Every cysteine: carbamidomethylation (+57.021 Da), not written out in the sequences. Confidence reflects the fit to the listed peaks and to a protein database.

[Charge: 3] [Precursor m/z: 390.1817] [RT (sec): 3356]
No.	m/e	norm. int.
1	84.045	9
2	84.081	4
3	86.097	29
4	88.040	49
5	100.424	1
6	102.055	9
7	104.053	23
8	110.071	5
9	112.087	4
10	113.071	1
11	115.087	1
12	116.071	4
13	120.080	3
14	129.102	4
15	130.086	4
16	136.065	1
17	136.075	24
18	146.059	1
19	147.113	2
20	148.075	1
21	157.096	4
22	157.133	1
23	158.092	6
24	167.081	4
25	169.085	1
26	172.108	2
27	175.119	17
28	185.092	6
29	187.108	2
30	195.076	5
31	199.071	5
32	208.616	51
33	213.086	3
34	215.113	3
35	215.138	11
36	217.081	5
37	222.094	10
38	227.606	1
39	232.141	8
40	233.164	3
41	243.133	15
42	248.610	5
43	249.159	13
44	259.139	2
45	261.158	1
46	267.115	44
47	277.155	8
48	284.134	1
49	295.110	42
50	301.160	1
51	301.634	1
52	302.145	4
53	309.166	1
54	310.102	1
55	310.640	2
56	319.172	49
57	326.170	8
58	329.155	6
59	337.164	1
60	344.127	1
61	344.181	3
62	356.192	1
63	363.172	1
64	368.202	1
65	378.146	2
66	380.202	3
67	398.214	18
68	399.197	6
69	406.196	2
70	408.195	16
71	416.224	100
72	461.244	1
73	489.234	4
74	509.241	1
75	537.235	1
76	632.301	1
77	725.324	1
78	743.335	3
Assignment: MYLETDPSGR
Estimated confidence: secure, 99%
Formula: C49H77N13O18S; Mass error: +0.2 ppm; Protein: Scinderin (Scin, Q60604); Protein positions: 676-685; Neutral mass: 1167.523 Da; Residues the ladder does not order: M1-Y2, T5-D6
Matched peaks: y1 +R 175.119, y2 +G 232.141, y3 +S 319.172, y4 +P 416.224, y4++ 208.616, y6 +TD 632.301, b2 +MY 295.110, b3 +L 408.195, b4 +E 537.235, y1-NH3 158.092, y2-NH3 215.113, y3-H2O 301.160, y3-NH3 302.145, y4-H2O 398.214, y4-NH3 399.197, y7-H2O 743.335, a2 267.115, a3 380.202, a4 509.241, internal PS-CO 157.096, internal PS-H2O 167.081, internal PS 185.092, internal TD-H2O 199.071, internal DP 213.086, internal LE-CO 215.138, internal TD 217.081, internal LE 243.133, internal YL-CO 249.159, internal YL 277.155, internal LET-H2O 326.170, internal LET 344.181, internal YLE 406.196, imm(E-H2O) 84.045, imm(L/I) 86.097, imm(D) 88.040, imm(E) 102.055, imm(M) 104.053, imm(R-NH3) 112.087, imm(Y) 136.075

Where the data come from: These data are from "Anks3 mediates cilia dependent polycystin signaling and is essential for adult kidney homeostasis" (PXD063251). Species sampled: Mus musculus. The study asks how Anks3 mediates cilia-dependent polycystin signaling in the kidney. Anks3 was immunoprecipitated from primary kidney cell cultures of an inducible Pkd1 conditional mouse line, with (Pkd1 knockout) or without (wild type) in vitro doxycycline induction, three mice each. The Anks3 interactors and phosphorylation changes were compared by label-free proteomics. Conditions of this sample: strain: Pkd1 flox/flox; Pax8rtTA; TetOCre; material: primary kidney cell culture; extract: anti-Anks3 immunoprecipitate, 75 kDa gel band. The digestion used trypsin. The instrument used was Q Exactive Plus.